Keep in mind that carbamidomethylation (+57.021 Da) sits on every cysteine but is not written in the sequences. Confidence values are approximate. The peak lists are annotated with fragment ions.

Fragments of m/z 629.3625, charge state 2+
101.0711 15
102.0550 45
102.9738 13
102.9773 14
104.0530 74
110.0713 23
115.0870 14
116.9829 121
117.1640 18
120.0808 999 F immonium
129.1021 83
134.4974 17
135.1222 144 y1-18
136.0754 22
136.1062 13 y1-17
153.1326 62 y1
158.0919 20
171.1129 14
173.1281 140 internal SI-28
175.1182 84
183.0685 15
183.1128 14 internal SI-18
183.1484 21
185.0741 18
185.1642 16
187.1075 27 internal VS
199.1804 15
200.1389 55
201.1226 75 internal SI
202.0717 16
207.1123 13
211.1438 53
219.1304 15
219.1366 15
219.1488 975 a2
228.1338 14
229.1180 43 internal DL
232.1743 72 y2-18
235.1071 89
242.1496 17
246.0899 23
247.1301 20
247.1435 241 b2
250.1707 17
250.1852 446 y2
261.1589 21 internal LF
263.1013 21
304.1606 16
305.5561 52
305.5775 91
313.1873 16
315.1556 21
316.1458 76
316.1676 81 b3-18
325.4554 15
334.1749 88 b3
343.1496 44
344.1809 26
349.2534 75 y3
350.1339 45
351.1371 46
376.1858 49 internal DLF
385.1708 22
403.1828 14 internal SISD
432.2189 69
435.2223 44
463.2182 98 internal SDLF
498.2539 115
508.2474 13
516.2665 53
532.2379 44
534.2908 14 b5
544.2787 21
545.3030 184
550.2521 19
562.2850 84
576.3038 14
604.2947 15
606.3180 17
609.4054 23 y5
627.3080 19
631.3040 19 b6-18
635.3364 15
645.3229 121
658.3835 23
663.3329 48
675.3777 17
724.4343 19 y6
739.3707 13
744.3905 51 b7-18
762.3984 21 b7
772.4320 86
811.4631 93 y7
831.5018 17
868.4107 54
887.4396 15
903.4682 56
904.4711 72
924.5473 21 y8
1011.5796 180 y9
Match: FVSISDLFVPK[+6.0201]
Probability correct: 0.99
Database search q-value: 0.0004
Precursor neutral mass: 1256.710 Da

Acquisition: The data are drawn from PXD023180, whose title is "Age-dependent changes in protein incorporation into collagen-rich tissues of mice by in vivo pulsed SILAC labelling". The sample is from Mus musculus. Experimental condition: treatment: pulsed SILAC heavy lysine diet. Protein cleavage by trypsin. Fragmentation = HCD.